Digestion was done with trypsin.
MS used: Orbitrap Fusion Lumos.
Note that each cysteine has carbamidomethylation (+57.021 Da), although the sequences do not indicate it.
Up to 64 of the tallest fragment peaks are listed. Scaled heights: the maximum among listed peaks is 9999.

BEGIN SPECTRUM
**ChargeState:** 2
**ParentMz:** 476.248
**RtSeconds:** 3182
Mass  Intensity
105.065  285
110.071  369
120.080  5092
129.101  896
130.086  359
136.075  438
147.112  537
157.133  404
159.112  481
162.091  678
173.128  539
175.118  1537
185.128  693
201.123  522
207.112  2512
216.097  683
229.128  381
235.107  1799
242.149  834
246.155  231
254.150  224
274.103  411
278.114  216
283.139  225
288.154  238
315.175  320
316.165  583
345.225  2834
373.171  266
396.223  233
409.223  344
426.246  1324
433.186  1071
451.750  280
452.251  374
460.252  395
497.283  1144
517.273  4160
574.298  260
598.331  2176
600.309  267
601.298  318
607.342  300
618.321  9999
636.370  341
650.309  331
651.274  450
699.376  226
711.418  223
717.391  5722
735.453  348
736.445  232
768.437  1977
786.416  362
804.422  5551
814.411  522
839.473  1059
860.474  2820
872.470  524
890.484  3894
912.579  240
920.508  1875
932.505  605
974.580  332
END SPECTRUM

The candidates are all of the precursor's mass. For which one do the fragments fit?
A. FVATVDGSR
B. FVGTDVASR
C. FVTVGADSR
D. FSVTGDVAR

Candidate D, FSVTGDVAR. Matched b and y ions: 2 for A, 2 for B, 2 for C and 9 for D.

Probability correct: 0.99
Ion assignments: 120.08 = imm. F, 173.13 = int VT-28, 175.12 = y1, 201.12 = int VT, 207.11 = a2, 229.13 = y2-17, 235.11 = b2, 246.16 = y2, 274.10 = int TGD, 288.15 = int SVT, 316.17 = b3-18, 345.23 = y3, 373.17 = int VTGD, 460.25 = y4, 517.27 = y5, 600.31 = y6-18, 601.30 = y6-17, 618.32 = y6, 699.38 = y7-18, 717.39 = y7, 786.42 = y8-18, 804.42 = y8